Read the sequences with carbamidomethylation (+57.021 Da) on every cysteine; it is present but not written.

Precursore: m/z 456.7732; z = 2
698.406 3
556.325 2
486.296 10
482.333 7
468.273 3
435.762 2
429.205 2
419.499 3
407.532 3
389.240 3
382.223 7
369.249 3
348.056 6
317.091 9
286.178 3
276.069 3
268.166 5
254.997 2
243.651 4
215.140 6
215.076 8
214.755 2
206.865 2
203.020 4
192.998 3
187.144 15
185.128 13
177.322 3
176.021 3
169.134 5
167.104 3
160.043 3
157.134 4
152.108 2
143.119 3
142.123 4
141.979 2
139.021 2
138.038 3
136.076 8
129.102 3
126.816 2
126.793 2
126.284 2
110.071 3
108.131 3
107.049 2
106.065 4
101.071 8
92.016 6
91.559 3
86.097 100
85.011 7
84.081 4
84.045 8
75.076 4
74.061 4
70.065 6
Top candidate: unassigned

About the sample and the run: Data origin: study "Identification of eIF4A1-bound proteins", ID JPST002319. The biological source of the sample is Homo sapiens. The study identifies proteins bound to the translation initiation factor eIF4A1 in HEK293 cells. Lysates from unlabelled naive cells and heavy-labelled cells expressing SBP-tagged eIF4A1 were subjected to streptavidin pulldown and pooled for a single SILAC LC-MS/MS analysis. Sample details: strain: HEK293; material: cells; extract: streptavidin pulldown; silac mix: light naive cells vs heavy SBP-tagged eIF4A1-expressing cells. The protease here was trypsin. Instrument used: Q Exactive.